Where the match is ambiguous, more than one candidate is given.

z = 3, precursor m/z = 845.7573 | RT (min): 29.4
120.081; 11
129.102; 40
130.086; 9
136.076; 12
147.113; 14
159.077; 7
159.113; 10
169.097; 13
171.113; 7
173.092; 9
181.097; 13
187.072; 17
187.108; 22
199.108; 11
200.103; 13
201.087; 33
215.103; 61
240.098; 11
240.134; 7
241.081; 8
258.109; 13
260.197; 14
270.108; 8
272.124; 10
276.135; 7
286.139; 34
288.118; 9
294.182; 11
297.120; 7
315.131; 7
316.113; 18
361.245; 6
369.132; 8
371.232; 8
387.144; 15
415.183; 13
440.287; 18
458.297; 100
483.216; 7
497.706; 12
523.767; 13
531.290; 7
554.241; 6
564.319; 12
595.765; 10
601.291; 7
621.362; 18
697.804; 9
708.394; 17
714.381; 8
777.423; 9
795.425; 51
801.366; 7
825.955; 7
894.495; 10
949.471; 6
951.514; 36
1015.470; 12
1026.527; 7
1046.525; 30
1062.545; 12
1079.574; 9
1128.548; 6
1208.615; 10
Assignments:
ion	m/z
y1+ +K	147.113
y2+ +I	260.197
y3+ +T	361.245
y4+ +P	458.297
y5+ +Y	621.362
y6+ +S	708.394
y7+ +S	795.425
y8+ +V	894.495
y9+ +G	951.514
y10+ +Q	1079.574
y11+ +E	1208.615
b2+ +VD	215.103
b3+ +A	286.139
b4+ +E	415.183
b10+	1015.470
b11+ +L	1128.548
y1-H2O+	129.102
y1-NH3+	130.086
y4-H2O+	440.287
y10-NH3+	1062.545
y10-H2O++	531.290
a2+	187.108
internal DA-CO	159.077
internal PT-CO	171.113
internal AE-CO	173.092
internal PT-H2O	181.097
internal DA	187.072
internal PT	199.108
internal AQ	200.103
internal AE	201.087
internal QE-H2O	240.098
internal QE	258.109
internal AEA	272.124
internal AEN-H2O	297.120
internal AEN	315.131
internal DAE	316.113
immonium Y	136.076
Proposed sequence: VDAEAENSKALAQEQGVSSYPTIK, high
Mods: none | Molecular formula: C108H175N29O41 | Calculated mass: 2534.2500 Da | Matched intensity: 73% | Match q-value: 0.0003 | Stretches of unproven order: V1-D2, A5-A10, A12-Q13

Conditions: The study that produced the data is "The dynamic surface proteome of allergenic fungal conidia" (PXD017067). The protease here was trypsin. Instrument of acquisition: Q Exactive.